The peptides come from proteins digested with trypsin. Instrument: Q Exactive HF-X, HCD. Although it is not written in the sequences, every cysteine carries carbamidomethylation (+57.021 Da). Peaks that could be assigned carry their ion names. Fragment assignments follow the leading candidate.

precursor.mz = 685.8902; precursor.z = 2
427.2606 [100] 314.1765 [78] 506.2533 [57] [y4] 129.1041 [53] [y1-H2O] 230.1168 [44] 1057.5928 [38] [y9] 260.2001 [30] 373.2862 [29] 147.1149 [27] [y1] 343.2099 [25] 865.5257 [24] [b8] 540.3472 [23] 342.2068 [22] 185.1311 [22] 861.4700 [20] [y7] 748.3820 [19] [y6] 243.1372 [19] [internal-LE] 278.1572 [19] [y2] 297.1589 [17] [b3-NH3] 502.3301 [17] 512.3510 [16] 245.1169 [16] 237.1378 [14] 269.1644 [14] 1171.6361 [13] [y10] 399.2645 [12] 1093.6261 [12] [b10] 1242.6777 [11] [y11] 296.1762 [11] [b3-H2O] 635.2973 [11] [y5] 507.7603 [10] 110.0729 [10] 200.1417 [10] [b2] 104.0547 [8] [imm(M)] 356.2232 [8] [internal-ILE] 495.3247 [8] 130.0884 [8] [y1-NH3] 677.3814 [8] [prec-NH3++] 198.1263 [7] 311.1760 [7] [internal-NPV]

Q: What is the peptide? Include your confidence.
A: KANPVILEPMMK (confident, 99%)

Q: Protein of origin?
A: Elongation factor G (fusA, A0A2R7ZU98, Carnobacterium divergens), residues 595 to 606 (shared; other genes: 1).

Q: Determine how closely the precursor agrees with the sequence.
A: With a calculated m/z of 685.8804, the error comes to +14.3 ppm.

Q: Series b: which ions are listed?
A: b2, b8 and b10.

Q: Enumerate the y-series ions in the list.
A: y1, y2, y4, y5, y6, y7, y9, y10 and y11.